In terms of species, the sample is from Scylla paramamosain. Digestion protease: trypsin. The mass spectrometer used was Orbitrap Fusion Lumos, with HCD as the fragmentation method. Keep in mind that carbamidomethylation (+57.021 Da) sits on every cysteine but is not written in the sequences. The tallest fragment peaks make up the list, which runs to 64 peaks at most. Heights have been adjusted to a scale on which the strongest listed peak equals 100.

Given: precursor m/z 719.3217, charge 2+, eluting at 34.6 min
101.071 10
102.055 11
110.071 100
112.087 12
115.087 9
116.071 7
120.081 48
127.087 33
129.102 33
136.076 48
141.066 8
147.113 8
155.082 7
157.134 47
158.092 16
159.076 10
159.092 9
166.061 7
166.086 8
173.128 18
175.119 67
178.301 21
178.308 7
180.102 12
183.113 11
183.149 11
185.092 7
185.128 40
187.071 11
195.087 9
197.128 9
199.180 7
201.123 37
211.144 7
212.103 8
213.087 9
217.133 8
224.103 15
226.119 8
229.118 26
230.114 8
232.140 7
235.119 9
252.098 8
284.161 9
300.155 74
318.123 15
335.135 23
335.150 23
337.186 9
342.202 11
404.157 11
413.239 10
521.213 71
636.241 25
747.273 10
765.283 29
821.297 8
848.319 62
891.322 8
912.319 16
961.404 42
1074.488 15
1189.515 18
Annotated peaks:
  175.119 y_1 +R
  335.150 y_2 +C
  521.213 y_4 +GE
  636.241 y_5 +D
  765.283 y_6 +E
  912.319 y_7 +M(ox)
  185.128 b_2 +AL
  300.155 b_3 +D
  413.239 b_4 +L
  158.092 y_1-NH3
  318.123 y_2-NH3
  747.273 y_6-H2O
  848.319 y_7-CH4SO
  961.404 y_8-CH4SO
  1074.488 y_9-CH4SO
  1189.515 y_10-CH4SO
  157.134 a_2
  342.202 LDL internal
  102.055 imm. E
  112.087 imm. R-NH3
Sequence: ALDLLM(ox)EDGECR [0.99]
Modified residues: oxidation on M6
Precursor mass error: +0.9 ppm
Share of listed intensity explained: 47%
Cleavages seen: 9 of 11
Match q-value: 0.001
Measured neutral mass: 1436.629 Da
Peptide ends: one end was not made by the enzyme
Order not shown by the fragments: A1-L2, G9-E10